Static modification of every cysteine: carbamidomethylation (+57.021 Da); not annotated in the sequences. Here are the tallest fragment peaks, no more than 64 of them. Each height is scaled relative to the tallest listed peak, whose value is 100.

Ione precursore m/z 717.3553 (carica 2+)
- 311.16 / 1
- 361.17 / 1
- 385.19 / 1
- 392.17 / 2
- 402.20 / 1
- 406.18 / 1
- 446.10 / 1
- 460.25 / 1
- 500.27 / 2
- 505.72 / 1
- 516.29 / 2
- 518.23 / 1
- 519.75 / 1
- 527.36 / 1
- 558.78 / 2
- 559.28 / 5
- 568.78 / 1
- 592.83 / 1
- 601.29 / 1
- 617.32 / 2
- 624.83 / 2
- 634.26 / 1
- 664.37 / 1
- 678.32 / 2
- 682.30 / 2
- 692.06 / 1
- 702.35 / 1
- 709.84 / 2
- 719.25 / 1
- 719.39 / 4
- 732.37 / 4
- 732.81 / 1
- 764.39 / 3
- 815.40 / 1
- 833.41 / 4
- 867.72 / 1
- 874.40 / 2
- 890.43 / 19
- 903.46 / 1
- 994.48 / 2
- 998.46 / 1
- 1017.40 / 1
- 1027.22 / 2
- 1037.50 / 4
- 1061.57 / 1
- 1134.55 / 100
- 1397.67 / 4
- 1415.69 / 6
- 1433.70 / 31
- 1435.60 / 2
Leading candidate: EGLPFGTDGTGNIR
Posterior probability: 90%
Close rivals: none
Molecular formula: C61H96N18O22
Error: +1.0 ppm
Matched intensity: 74%
Bond coverage: 6 of 13
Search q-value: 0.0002
Source protein: Adhesion G protein-coupled receptor A1 (Adgra1, Q8C4G9)
Taxon: Mus musculus
Observed mass: 1432.696 Da
Peak identities:
- 311.16 / 1 <?>
- 361.17 / 1 <?>
- 385.19 / 1 <?>
- 392.17 / 2 <?>
- 402.20 / 1 <?>
- 406.18 / 1 <?>
- 446.10 / 1 <?>
- 460.25 / 1 <?>
- 500.27 / 2 <?>
- 505.72 / 1 <?>
- 516.29 / 2 <?>
- 518.23 / 1 <int. PFGTD>
- 519.75 / 1 <?>
- 527.36 / 1 <?>
- 558.78 / 2 <y(11)-H2O^2>
- 559.28 / 5 <y(11)-NH3^2>
- 568.78 / 1 <?>
- 592.83 / 1 <?>
- 601.29 / 1 <b(6)>
- 617.32 / 2 <?>
- 624.83 / 2 <?>
- 634.26 / 1 <?>
- 664.37 / 1 <?>
- 678.32 / 2 <?>
- 682.30 / 2 <?>
- 692.06 / 1 <?>
- 702.35 / 1 <b(7)>
- 709.84 / 2 <?>
- 719.25 / 1 <?>
- 719.39 / 4 <?>
- 732.37 / 4 <y(7)>
- 732.81 / 1 <?>
- 764.39 / 3 <?>
- 815.40 / 1 <y(8)-H2O>
- 833.41 / 4 <y(8)>
- 867.72 / 1 <?>
- 874.40 / 2 <b(9)>
- 890.43 / 19 <y(9)>
- 903.46 / 1 <?>
- 994.48 / 2 <?>
- 998.46 / 1 <?>
- 1017.40 / 1 <?>
- 1027.22 / 2 <?>
- 1037.50 / 4 <y(10)>
- 1061.57 / 1 <?>
- 1134.55 / 100 <y(11)>
- 1397.67 / 4 <?>
- 1415.69 / 6 <?>
- 1433.70 / 31 <parent>
- 1435.60 / 2 <?>

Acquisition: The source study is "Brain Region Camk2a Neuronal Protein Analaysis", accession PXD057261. Sample source (organism): Mus musculus. Proteins were cut into peptides with trypsin. The instrument was timsTOF Pro.